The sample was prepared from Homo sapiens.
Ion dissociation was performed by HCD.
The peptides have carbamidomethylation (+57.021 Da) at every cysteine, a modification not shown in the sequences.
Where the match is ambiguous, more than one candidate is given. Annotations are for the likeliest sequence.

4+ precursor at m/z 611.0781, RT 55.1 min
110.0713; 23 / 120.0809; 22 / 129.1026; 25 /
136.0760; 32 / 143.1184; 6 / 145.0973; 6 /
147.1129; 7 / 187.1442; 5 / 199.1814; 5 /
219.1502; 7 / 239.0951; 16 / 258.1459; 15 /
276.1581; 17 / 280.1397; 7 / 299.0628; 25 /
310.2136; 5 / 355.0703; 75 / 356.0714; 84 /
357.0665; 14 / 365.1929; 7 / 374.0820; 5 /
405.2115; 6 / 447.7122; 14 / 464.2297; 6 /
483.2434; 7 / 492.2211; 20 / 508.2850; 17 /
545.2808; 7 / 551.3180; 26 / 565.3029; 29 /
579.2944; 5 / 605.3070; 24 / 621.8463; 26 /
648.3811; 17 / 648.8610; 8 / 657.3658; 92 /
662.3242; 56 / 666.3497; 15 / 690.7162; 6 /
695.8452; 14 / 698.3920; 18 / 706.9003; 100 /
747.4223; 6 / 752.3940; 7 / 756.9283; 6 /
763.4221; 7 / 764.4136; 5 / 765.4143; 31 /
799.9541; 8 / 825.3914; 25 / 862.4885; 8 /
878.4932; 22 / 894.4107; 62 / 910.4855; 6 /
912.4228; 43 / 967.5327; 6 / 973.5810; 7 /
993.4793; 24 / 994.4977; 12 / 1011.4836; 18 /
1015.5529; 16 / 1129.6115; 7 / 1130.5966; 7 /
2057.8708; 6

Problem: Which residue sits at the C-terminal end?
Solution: Lysine [K].

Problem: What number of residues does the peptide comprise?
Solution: Its length is 22 residues.

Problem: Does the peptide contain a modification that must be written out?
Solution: Nope.

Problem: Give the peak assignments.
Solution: y12++ 706.9003, y11++ 657.3658, b7-H2O 662.3242, b9-H2O 912.4228, imm(Y) 136.0760, y6 765.4143, y9++ 565.3029, y4 551.3180, y10++ 621.8463, y1-H2O 129.1026, b8-H2O 825.3914, b6-H2O 605.3070, imm(H) 110.0713, imm(F) 120.0809, y7 878.4932, b5-H2O 492.2211, b10-H2O 1011.4836, y12-NH3++ 698.3920, y2 276.1581, y8++ 508.2850, y8 1015.5529, y5 666.3497, y2-H2O 258.1459, y11-NH3++ 648.8610, y14++ 799.9541, y1 147.1129, int(INH) 365.1929, y9 1129.6115, int(AAH) 280.1397, y13-H2O++ 747.4223, int(FKE) 405.2115

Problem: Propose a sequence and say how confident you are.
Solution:
* ETAAHLGYSVVAINHIVDFKEK, probability 99%

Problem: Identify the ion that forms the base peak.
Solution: The ion y12++ gives the peak at m/z 706.9003; it corresponds to the last 12 residues (VAINHIVDFKEK), charge 2+.

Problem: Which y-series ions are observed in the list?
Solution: y1, y2, y4, y5, y6, y7, y8, y9, y10, y11, y12 and y14.

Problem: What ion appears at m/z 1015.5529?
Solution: m/z 1015.5529 is y8: the last 8 residues (HIVDFKEK), charge 1+.

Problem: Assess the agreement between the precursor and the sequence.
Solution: Using the theoretical m/z of 611.0760, one obtains an error of +3.4 ppm.